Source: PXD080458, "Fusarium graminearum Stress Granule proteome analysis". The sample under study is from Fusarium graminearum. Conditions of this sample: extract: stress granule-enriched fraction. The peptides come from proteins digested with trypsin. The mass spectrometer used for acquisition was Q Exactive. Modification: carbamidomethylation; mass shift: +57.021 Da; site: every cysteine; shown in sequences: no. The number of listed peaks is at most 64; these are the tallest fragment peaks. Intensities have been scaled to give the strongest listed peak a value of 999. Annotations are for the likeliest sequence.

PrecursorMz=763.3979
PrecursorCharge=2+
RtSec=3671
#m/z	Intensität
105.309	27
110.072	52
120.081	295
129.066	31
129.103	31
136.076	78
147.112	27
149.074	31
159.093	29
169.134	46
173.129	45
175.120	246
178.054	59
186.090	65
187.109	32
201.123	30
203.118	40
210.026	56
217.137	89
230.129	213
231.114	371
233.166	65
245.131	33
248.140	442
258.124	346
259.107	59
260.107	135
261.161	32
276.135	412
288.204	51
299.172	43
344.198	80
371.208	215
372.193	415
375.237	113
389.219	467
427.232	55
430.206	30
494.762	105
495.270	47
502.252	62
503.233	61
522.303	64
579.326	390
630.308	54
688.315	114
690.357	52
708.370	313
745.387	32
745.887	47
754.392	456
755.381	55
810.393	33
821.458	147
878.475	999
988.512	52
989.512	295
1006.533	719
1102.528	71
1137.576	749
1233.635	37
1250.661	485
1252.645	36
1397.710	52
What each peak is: 878.475 [y8], 1137.576 [y10], 1006.533 [y9], 1250.661 [y11], 389.219 [b3], 754.392 [parent-H2O++], 248.140 [a2], 372.193 [b3-NH3], 276.135 [b2], 579.326 [y5], 258.124 [b2-H2O], 708.370 [y6], 120.081 [imm. F], 989.512 [y9-NH3], 175.120 [y1], 371.208 [b3-H2O], 821.458 [y7], 260.107 [int. MQ], 688.315 [b6-NH3], 375.237 [y3], 494.762 [y9-H2O++], 217.137 [int. LM-CO], 233.166 [int. FL-CO], 522.303 [y4], 502.252 [b4-H2O], 503.233 [b4-NH3], 259.107 [b2-NH3], 630.308 [b5-H2O], 690.357 [y6-H2O], 288.204 [y2], 173.129 [int. SI-CO], 299.172 [int. QGL], 1233.635 [y11-NH3], 245.131 [int. LM], 261.161 [int. FL], 201.123 [int. SI]
Top hit: QFLMQGLEGFSIR [99%]
PTMs: none; Monoisotopic mass: 1524.7759 Da; Explained intensity: 83%; Backbone bonds with an ion: 11 of 12; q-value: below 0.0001; Protein match: Methyltransferase (FUG_LOCUS386941, A0A4U9EYT3); Protein's organism: Gibberella zeae; Neutral mass: 1524.781 Da; Order not shown by the fragments: Q1-F2